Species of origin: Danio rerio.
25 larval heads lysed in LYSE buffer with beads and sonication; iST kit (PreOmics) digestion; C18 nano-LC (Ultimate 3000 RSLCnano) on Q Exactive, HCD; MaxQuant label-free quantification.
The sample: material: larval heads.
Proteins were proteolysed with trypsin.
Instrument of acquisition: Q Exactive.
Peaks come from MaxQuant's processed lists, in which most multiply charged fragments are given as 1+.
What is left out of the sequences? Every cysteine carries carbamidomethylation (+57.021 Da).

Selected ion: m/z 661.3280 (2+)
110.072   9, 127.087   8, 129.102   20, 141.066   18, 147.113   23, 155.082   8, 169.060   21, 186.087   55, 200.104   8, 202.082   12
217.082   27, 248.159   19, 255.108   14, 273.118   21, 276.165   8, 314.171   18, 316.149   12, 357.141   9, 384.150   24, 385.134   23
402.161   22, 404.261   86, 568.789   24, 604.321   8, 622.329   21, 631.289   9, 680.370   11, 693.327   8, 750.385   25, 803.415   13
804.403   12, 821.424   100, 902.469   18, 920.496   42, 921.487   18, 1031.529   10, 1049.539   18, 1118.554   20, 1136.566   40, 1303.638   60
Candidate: ANSEVAQW[Dioxidation]RTK - highly likely
Cleavages seen: 9 of 10
Order not shown by the fragments: A1-N2
Fragment assignments: 147.113 [y(1) +K], 248.159 [y(2) +T], 404.261 [y(3) +R], 622.329 [y(4) +W[Dioxidation]], 750.385 [y(5) +Q], 821.424 [y(6) +A], 920.496 [y(7) +V], 1049.539 [y(8) +E], 1136.566 [y(9) +S], 568.789 [y(9)²⁺], 186.087 [b(2) +AN], 273.118 [b(3) +S], 402.161 [b(4) +E], 129.102 [y(1)-H2O], 604.321 [y(4)-H2O], 803.415 [y(6)-H2O], 804.403 [y(6)-NH3], 1031.529 [y(8)-H2O], 1118.554 [y(9)-H2O], 169.060 [b(2)-NH3], 255.108 [b(3)-H2O], 384.150 [b(4)-H2O], 385.134 [b(4)-NH3], 200.104 [int. AQ], 202.082 [int. NS], 217.082 [int. SE], 316.149 [int. SEV]